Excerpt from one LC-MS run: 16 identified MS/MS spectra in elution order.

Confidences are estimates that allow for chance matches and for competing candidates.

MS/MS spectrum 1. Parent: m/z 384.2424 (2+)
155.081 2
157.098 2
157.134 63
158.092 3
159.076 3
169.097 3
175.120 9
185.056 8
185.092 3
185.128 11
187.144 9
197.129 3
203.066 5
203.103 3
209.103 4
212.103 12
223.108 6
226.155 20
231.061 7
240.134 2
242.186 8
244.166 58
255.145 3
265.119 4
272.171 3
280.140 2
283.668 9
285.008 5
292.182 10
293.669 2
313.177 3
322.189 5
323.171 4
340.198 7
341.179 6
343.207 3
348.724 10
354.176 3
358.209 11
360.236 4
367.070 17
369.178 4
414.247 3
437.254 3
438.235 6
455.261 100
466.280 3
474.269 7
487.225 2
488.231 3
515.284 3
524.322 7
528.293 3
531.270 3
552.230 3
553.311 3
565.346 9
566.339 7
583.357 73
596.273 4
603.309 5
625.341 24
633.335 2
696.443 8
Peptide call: ALKPNPK 0.99
Modifications: none; Chemical formula: C35H62N10O9; Calculated mass: 766.4701 Da; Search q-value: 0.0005
Peak identities: 244.166 = y2, 358.209 = y3, 455.261 = y4, 583.357 = y5, 292.182 = y5^2, 696.443 = y6, 348.724 = y6^2, 185.128 = b2, 524.322 = b5, 226.155 = y2-H2O, 340.198 = y3-H2O, 341.179 = y3-NH3, 437.254 = y4-H2O, 438.235 = y4-NH3, 283.668 = y5-NH3^2, 197.129 = b4-NH3^2, 157.134 = a2, 212.103 = int PN, 242.186 = int LK

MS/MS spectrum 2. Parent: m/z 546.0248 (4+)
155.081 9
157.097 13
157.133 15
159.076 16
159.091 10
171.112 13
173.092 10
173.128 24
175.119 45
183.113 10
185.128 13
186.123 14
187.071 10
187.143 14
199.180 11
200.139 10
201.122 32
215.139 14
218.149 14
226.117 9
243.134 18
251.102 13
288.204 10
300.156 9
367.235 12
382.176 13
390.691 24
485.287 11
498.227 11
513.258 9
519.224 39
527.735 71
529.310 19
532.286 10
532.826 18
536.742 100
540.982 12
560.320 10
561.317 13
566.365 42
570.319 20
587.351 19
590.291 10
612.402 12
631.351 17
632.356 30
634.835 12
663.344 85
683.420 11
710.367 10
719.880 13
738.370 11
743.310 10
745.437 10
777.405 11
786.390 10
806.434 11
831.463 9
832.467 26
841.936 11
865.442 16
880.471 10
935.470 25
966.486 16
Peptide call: IADAEENLGESEVREAHLAK 0.90
Modifications: none; Chemical formula: C91H149N27O35; Calculated mass: 2180.0709 Da; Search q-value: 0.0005
Peak identities: 218.149 = y2, 570.319 = y10^2, 634.835 = y11^2, 663.344 = y12^2, 719.880 = y13^2, 185.128 = b2, 300.156 = b3, 743.310 = b7, 200.139 = y2-H2O, 201.122 = y2-NH3, 561.317 = y10-H2O^2, 157.133 = a2

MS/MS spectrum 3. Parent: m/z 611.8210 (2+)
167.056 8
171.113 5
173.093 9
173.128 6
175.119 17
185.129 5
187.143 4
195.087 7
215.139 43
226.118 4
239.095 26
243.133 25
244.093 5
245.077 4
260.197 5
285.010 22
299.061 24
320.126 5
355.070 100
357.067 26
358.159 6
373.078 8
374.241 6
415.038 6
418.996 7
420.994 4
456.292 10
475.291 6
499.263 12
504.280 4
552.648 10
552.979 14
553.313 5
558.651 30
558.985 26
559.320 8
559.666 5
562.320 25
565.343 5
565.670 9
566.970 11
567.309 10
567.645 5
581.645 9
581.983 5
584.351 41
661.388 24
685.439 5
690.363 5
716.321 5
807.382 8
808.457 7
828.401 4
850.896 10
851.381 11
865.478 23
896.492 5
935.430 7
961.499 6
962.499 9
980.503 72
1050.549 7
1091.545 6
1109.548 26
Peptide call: IEDGFVSTGGIK 0.99
Modifications: none; Chemical formula: C54H87N13O19; Calculated mass: 1221.6241 Da; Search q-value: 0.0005
Peak identities: 260.197 = y2, 374.241 = y4, 475.291 = y5, 562.320 = y6, 661.388 = y7, 808.457 = y8, 865.478 = y9, 980.503 = y10, 1109.548 = y11, 243.133 = b2, 358.159 = b3, 962.499 = y10-H2O, 1091.545 = y11-H2O, 215.139 = a2, 320.126 = int DGF

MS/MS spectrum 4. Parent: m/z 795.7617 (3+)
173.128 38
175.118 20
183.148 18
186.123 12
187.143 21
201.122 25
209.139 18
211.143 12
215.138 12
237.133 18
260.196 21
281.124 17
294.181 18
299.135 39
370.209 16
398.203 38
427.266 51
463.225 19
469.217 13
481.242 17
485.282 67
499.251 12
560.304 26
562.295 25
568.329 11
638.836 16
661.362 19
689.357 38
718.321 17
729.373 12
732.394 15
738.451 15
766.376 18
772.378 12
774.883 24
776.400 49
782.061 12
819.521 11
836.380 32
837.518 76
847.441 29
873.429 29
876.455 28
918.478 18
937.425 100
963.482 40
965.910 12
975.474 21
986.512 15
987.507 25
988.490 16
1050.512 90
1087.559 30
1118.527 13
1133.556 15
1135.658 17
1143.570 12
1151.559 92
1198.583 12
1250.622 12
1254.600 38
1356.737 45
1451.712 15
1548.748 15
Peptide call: IGKQPITVPSNVTLTM[+15.9949]EGQDLK 0.99
Modifications: oxidation on M16; Chemical formula: C103H177N27O35S; Calculated mass: 2384.2621 Da; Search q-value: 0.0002
Peak identities: 260.196 = y2, 560.304 = y5, 689.357 = y6, 836.380 = y7, 937.425 = y8, 469.217 = y8^2, 1050.512 = y9, 1151.559 = y10, 1250.622 = y11, 1451.712 = y13, 1548.748 = y14, 774.883 = y14^2, 427.266 = b4, 738.451 = b7, 837.518 = b8, 1135.658 = b11, 568.329 = b11^2, 772.378 = y7-CH4SO, 873.429 = y8-CH4SO, 986.512 = y9-CH4SO, 1087.559 = y10-CH4SO, 1133.556 = y10-H2O, 766.376 = y14-NH3^2, 819.521 = b8-H2O, 173.128 = int TV-CO, 183.148 = int PI-CO, 186.123 = int GK, 187.143 = int IT-CO, 201.122 = int TV, 211.143 = int PI, 215.138 = int IT, 281.124 = int PSN-H2O, 299.135 = int PSN, 398.203 = int VPSN, 463.225 = int TLTM[+15.9949], 499.251 = int PSNVT

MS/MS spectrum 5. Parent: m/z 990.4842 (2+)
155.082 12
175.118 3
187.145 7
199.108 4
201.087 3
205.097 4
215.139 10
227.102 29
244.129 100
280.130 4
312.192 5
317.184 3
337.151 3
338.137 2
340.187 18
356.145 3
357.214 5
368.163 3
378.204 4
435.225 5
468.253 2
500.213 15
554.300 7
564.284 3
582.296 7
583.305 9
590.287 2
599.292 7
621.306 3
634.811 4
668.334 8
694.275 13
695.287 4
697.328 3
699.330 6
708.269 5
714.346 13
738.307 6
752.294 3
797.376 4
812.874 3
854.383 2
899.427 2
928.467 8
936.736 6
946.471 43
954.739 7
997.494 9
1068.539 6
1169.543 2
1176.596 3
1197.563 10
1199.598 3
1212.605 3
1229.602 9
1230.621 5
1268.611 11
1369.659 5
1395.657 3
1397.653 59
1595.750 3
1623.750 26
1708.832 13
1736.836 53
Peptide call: LDRPADETVAEAEPEIPGA 0.99
Modifications: none; Chemical formula: C84H134N22O33; Calculated mass: 1978.9484 Da; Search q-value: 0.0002
Peak identities: 244.129 = y3, 357.214 = y4, 583.305 = y6, 1595.750 = y16, 668.334 = b6, 797.376 = b7, 997.494 = b9, 1068.539 = b10, 1197.563 = b11, 599.292 = b11^2, 1268.611 = b12, 634.811 = b12^2, 1397.653 = b13, 699.330 = b13^2, 1623.750 = b15, 1736.836 = b16, 468.253 = y5-H2O, 590.287 = b11-H2O^2, 1369.659 = a13, 1708.832 = a16, 155.082 = int PG, 199.108 = int EP-CO, 201.087 = int AE, 227.102 = int EP, 338.137 = int EPE-H2O, 340.187 = int PEI, 356.145 = int EPE

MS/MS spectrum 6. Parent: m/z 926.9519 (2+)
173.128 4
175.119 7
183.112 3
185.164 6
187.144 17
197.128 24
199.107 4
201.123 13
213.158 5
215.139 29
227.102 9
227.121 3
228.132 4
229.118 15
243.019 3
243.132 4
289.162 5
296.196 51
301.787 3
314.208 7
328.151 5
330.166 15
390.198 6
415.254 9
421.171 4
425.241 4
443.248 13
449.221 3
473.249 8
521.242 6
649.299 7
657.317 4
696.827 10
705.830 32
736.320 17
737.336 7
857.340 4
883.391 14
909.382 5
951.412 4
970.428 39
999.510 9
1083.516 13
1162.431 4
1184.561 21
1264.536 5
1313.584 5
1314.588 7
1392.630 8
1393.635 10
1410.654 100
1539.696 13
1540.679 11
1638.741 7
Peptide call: ITVEPETLSFSQMNEK 0.99
Modifications: none; Chemical formula: C80H129N19O29S; Calculated mass: 1851.8924 Da; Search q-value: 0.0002
Peak identities: 390.198 = y3, 521.242 = y4, 649.299 = y5, 736.320 = y6, 883.391 = y7, 970.428 = y8, 1083.516 = y9, 1184.561 = y10, 1313.584 = y11, 657.317 = y11^2, 1410.654 = y12, 705.830 = y12^2, 1539.696 = y13, 1638.741 = y14, 215.139 = b2, 314.208 = b3, 443.248 = b4, 1392.630 = y12-H2O, 1393.635 = y12-NH3, 696.827 = y12-H2O^2, 197.128 = b2-H2O, 296.196 = b3-H2O, 425.241 = b4-H2O, 187.144 = a2, 415.254 = a4, 173.128 = int TV-CO, 183.112 = int TV-H2O, 199.107 = int EP-CO, 201.123 = int TV, 227.102 = int EP, 229.118 = int VE, 328.151 = int PET, 330.166 = int TVE, 1314.588 = y11 13C

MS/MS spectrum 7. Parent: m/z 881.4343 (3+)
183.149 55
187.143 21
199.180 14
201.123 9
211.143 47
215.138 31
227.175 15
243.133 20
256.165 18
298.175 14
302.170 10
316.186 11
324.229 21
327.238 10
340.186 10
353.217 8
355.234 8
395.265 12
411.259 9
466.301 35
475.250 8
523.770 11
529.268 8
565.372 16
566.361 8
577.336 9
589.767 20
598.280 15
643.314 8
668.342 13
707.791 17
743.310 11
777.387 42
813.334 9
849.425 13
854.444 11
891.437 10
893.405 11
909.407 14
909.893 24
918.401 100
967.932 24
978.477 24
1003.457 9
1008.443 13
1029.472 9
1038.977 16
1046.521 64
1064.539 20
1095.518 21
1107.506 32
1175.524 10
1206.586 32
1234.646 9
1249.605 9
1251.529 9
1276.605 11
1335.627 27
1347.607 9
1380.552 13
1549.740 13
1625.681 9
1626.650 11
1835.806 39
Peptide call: LEPIIAAVPLSSAENEDSYNHSSAK 0.99
Modifications: none; Chemical formula: C114H180N30O42; Calculated mass: 2641.2871 Da; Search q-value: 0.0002
Peak identities: 529.268 = y5, 643.314 = y6, 893.405 = y8, 1008.443 = y9, 1251.529 = y11, 1380.552 = y12, 1625.681 = y15, 813.334 = y15^2, 1835.806 = y17, 918.401 = y17^2, 967.932 = y18^2, 1003.457 = y19^2, 1038.977 = y20^2, 1095.518 = y21^2, 243.133 = b2, 340.186 = b3, 566.361 = b5, 201.123 = y2-NH3, 909.407 = y17-H2O^2, 909.893 = y17-NH3^2, 215.138 = a2, 256.165 = int IAA, 298.175 = int PLS, 324.229 = int PII, 355.234 = int IAAV, 395.265 = int PIIA, 466.301 = int PIIAA, 565.372 = int PIIAAV

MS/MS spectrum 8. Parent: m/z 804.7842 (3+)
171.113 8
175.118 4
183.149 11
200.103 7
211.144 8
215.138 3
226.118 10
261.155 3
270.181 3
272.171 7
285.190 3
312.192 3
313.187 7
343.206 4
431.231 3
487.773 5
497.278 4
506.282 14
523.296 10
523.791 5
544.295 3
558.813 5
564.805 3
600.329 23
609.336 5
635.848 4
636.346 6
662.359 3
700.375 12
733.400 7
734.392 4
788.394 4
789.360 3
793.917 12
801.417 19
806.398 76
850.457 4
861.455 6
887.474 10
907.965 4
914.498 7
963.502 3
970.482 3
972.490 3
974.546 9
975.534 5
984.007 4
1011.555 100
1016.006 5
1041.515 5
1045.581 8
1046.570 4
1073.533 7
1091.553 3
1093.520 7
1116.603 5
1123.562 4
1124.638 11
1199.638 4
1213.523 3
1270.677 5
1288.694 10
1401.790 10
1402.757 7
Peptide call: AGALPSHVQLAATALPITGTQAAPR 0.99
Modifications: none; Chemical formula: C106H178N32O32; Calculated mass: 2411.3285 Da; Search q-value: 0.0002
Peak identities: 175.118 = y1, 272.171 = y2, 343.206 = y3, 700.375 = y7, 801.417 = y8, 914.498 = y9, 1011.555 = y10, 506.282 = y10^2, 1124.638 = y11, 200.103 = b3, 313.187 = b4, 497.278 = b6, 733.400 = b8, 861.455 = b9, 431.231 = b9^2, 974.546 = b10, 487.773 = b10^2, 1045.581 = b11, 523.296 = b11^2, 1116.603 = b12, 558.813 = b12^2, 609.336 = b13^2, 1288.694 = b14, 1401.790 = b15, 1199.638 = b13-H2O, 600.329 = b13-H2O^2, 1270.677 = b14-H2O, 635.848 = b14-H2O^2, 636.346 = b14-NH3^2, 285.190 = a4, 183.149 = int LP-CO, 211.144 = int LP, 215.138 = int IT, 312.192 = int PIT, 662.359 = int PSHVQL

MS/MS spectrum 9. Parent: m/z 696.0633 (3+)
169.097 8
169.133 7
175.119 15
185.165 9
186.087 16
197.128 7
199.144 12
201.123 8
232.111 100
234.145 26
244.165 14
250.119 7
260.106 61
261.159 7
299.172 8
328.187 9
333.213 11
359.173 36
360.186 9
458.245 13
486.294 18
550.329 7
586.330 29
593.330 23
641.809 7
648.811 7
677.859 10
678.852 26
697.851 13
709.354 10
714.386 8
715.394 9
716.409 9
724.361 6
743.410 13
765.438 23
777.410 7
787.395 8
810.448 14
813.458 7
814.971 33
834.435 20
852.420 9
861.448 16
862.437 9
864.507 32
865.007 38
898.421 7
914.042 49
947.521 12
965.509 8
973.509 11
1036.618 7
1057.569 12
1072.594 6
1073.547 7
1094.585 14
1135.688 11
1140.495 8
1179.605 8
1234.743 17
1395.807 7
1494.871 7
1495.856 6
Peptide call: C[+57.0215]VVVVVSGRPVVLEPYVSK 0.90
Modifications: carbamidomethylation on C1; Chemical formula: C95H160N24O26S; Calculated mass: 2085.1656 Da; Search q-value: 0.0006
Peak identities: 234.145 = y2, 333.213 = y3, 593.330 = y5, 765.438 = y14^2, 814.971 = y15^2, 864.507 = y16^2, 914.042 = y17^2, 260.106 = b2, 359.173 = b3, 458.245 = b4, 743.410 = b7, 232.111 = a2, 169.133 = int PV-CO, 197.128 = int PV, 199.144 = int VV, 865.007 = y16^2 13C

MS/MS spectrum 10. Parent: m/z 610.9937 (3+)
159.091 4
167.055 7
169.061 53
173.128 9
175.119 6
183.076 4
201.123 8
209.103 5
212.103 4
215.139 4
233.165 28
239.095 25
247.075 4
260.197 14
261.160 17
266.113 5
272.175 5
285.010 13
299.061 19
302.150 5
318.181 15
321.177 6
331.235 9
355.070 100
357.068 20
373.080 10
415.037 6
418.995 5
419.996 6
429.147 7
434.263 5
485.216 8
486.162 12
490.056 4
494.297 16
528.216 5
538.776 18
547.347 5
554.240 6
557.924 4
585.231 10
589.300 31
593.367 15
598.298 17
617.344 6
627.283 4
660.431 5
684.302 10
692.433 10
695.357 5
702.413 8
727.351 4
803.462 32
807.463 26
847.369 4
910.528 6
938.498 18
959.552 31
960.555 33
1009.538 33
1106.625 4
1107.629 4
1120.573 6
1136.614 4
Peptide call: AHFEIPPESYLIISSK 0.90
Modifications: none; Chemical formula: C86H131N19O25; Calculated mass: 1829.9564 Da; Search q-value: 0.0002
Peak identities: 321.177 = y3, 434.263 = y4, 547.347 = y5, 660.431 = y6, 910.528 = y8, 1136.614 = y10, 617.344 = y11^2, 209.103 = b2, 485.216 = b4, 598.298 = b5, 695.357 = b6

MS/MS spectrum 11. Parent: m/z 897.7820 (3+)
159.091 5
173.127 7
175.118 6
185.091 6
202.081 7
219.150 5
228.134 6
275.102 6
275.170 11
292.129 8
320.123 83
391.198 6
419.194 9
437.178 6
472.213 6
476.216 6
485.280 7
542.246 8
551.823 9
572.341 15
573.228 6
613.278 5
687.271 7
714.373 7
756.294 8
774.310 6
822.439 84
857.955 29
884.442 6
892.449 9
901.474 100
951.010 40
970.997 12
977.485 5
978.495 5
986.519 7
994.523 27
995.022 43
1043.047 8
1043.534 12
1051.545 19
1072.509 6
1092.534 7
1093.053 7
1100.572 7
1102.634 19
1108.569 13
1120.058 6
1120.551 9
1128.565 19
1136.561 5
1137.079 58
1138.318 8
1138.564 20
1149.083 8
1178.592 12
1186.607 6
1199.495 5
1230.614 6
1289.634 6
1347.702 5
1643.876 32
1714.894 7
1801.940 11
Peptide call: DGFVGNNSVSAPSIEDVRQFPSLGAK 0.90
Modifications: none; Chemical formula: C117H183N33O40; Calculated mass: 2690.3300 Da; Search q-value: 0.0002
Peak identities: 275.170 = y3, 572.341 = y6, 1102.634 = y10, 551.823 = y10^2, 1643.876 = y15, 822.439 = y15^2, 1714.894 = y16, 857.955 = y16^2, 1801.940 = y17, 901.474 = y17^2, 951.010 = y18^2, 994.523 = y19^2, 1051.545 = y20^2, 1108.569 = y21^2, 1137.079 = y22^2, 1186.607 = y23^2, 320.123 = b3, 419.194 = b4, 476.216 = b5, 1128.565 = y22-NH3^2, 573.228 = b6-NH3, 687.271 = b7-NH3, 774.310 = b8-NH3, 292.129 = a3, 391.198 = a4, 185.091 = int PS, 202.081 = int NS, 542.246 = int PSIED, 995.022 = y19^2 13C

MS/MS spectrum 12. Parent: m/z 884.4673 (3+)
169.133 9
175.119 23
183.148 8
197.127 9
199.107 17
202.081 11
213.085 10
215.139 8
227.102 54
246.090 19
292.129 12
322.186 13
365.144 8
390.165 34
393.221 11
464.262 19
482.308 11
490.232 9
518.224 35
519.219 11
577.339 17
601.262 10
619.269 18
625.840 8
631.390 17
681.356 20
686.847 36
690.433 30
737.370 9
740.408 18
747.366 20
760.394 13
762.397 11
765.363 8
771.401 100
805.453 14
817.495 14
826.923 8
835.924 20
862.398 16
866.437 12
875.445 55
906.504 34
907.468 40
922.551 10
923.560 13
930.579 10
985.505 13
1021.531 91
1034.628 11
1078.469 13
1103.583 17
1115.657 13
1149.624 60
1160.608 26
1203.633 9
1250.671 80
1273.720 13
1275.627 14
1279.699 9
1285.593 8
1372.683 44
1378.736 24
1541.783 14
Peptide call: MNPIGKVPVLETPDGPVFESNAIAR 0.90
Modifications: none; Chemical formula: C118H191N31O36S; Calculated mass: 2650.3789 Da; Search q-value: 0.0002
Peak identities: 175.119 = y1, 760.394 = y7, 907.468 = y8, 1103.583 = y10, 1160.608 = y11, 1275.627 = y12, 1372.683 = y13, 686.847 = y13^2, 737.370 = y14^2, 246.090 = b2, 740.408 = b7, 1279.699 = b12, 1203.633 = b23^2

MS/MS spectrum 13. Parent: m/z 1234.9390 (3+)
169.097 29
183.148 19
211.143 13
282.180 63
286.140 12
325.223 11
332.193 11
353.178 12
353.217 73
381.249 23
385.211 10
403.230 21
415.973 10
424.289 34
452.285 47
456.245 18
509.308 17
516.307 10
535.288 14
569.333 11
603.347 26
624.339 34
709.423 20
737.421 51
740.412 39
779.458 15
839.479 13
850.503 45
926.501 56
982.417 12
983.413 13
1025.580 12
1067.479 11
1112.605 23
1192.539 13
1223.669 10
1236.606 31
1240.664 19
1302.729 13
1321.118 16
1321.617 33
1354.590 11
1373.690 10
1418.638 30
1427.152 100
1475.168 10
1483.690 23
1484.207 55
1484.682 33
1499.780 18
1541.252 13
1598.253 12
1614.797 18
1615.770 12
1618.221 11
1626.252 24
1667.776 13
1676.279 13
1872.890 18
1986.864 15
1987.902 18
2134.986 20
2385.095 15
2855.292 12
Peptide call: APIAVGDIIPDGTVSYFDEQDQMQSVSVHSLAQGK 0.99
Modifications: none; Chemical formula: C161H252N42O56S; Calculated mass: 3701.7883 Da; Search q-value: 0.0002
Peak identities: 332.193 = y3, 403.230 = y4, 516.307 = y5, 603.347 = y6, 740.412 = y7, 839.479 = y8, 926.501 = y9, 1025.580 = y10, 1112.605 = y11, 1240.664 = y12, 1499.780 = y14, 1614.797 = y15, 1067.479 = y19^2, 1192.539 = y21^2, 1321.118 = y24^2, 1427.152 = y26^2, 1483.690 = y27^2, 1626.252 = y30^2, 169.097 = b2, 282.180 = b3, 353.217 = b4, 452.285 = b5, 509.308 = b6, 624.339 = b7, 737.421 = b8, 850.503 = b9, 1418.638 = y26-NH3^2, 1475.168 = y27-NH3^2, 325.223 = a4, 424.289 = a5, 709.423 = a8, 183.148 = int PI-CO, 211.143 = int PI, 286.140 = int GDI, 381.249 = int PIAV, 385.211 = int VGDI, 1321.617 = y24^2 13C

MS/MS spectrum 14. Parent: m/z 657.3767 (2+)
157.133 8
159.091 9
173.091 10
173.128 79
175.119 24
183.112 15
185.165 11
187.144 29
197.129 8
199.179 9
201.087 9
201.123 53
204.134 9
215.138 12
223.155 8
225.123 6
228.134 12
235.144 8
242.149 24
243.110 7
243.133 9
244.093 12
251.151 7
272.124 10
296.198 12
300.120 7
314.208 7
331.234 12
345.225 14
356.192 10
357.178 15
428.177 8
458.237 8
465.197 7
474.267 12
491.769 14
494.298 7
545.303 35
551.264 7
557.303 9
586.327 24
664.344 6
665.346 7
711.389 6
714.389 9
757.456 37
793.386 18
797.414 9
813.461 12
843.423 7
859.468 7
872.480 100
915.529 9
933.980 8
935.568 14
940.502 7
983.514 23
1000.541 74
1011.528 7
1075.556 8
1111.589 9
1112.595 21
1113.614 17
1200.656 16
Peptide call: LSIQDVIAEAVR 0.99
Modifications: none; Chemical formula: C57H100N16O19; Calculated mass: 1312.7351 Da; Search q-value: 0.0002
Peak identities: 175.119 = y1, 345.225 = y3, 474.267 = y4, 545.303 = y5, 757.456 = y7, 872.480 = y8, 1000.541 = y9, 1113.614 = y10, 1200.656 = y11, 201.123 = b2, 314.208 = b3, 983.514 = y9-NH3, 491.769 = y9-H2O^2, 183.112 = b2-H2O, 296.198 = b3-H2O, 173.128 = a2, 173.091 = int AE-CO, 201.087 = int AE, 242.149 = int IQ, 244.093 = int QD, 272.124 = int AEA, 357.178 = int IQD

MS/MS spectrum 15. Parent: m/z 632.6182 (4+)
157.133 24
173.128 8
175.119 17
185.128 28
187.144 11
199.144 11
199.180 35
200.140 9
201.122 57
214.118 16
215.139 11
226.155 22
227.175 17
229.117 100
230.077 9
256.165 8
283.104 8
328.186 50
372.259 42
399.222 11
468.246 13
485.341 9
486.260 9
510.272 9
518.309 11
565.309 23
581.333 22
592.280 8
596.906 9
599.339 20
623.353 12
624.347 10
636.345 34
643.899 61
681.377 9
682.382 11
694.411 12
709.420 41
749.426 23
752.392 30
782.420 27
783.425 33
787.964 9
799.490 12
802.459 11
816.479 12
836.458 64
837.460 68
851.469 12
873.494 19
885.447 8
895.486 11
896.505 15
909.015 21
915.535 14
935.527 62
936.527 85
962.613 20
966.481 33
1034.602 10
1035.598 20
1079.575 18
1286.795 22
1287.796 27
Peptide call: LLGDVTIANGGVMPNIHNLLLPKK 0.90
Modifications: none; Chemical formula: C114H195N31O31S; Calculated mass: 2526.4356 Da; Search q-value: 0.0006
Peak identities: 372.259 = y3, 485.341 = y4, 962.613 = y8, 1286.795 = y11, 643.899 = y11^2, 709.420 = y12^2, 227.175 = b2, 399.222 = b4, 599.339 = b6, 581.333 = b6-H2O, 694.411 = b7-H2O, 199.180 = a2, 214.118 = int GGV, 1287.796 = y11 13C

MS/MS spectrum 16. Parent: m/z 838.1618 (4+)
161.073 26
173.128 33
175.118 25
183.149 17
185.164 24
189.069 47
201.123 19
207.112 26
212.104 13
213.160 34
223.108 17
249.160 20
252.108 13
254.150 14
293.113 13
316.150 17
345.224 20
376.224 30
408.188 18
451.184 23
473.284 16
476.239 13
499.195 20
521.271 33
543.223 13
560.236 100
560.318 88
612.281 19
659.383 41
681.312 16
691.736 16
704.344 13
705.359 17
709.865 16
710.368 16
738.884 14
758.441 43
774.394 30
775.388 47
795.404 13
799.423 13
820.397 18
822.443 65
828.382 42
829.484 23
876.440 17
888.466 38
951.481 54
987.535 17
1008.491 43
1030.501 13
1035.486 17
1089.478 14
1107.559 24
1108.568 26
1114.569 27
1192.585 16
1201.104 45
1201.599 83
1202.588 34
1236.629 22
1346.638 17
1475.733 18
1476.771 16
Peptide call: GMVDSLFQAPTGTGTHHAVLQSYEYVSQGLR 0.90
Modifications: none; Chemical formula: C147H225N41O47S; Calculated mass: 3348.6197 Da; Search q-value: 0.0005
Peak identities: 175.118 = y1, 345.224 = y3, 473.284 = y4, 560.318 = y5, 659.383 = y6, 822.443 = y7, 951.481 = y8, 476.239 = y8^2, 1114.569 = y9, 1201.599 = y10, 1201.104 = y22^2, 1236.629 = y23^2, 189.069 = b2, 1192.585 = y22-NH3^2, 161.073 = a2, 316.150 = int DSL
Another precursor seems to contribute: VLYLGAASGTTVSHVSDLVGPGGVVYAVEFSHR (4+, m/z 836.94): 213.160 = b2, 376.224 = b3, 774.394 = y6, 1008.491 = y8, 1107.559 = y9

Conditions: The sample was sourced from Nicotiana benthamiana. Experimental condition: material: leaf. Protein cleavage by trypsin. Setup: Q Exactive, HCD.